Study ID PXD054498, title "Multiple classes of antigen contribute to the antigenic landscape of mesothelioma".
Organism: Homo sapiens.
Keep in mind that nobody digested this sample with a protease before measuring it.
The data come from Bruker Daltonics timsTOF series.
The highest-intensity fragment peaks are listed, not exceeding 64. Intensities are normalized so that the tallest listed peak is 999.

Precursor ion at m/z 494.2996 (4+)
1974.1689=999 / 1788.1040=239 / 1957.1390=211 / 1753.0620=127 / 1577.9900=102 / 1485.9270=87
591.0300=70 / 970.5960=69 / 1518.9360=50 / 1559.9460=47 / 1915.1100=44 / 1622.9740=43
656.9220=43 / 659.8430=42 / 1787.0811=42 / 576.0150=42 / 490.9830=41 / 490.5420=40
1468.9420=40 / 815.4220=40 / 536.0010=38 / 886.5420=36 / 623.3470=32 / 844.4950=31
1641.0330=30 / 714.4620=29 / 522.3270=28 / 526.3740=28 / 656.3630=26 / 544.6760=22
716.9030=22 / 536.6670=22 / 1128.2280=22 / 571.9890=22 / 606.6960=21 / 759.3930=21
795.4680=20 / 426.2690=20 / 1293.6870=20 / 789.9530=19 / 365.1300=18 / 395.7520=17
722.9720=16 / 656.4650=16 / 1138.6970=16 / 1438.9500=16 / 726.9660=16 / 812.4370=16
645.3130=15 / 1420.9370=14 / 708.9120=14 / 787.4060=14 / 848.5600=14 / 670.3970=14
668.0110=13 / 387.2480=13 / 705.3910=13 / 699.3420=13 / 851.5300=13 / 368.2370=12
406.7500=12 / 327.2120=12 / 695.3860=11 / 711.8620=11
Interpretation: RLKKIRAHRGLRHFW - 0.90
Calculated mass: 1973.1813 Da
Share of listed intensity explained: 47%
Backbone bonds with an ion: 6 of 14
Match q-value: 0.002
From protein: Small ribosomal subunit protein uS13 (RPS18, P62269)
Residues: 113-127
Precursor neutral mass: 1973.169 Da
Order not fixed by the main ion series: L2-K4, I5-R9, G10-L11, F14-W15
Fragment annotation: b9(3+) 387.2480, b4 526.3740, y14(3+) 606.6960, y4 645.3130, b11-17(2+) 656.9220, y10-17(2+) 659.8430, y6 815.4220, y13-17(2+) 844.4950, b7-18 848.5600, b12-17 1468.9420, b12 1485.9270, b13 1622.9740, b14-17 1753.0620, parent 1974.1689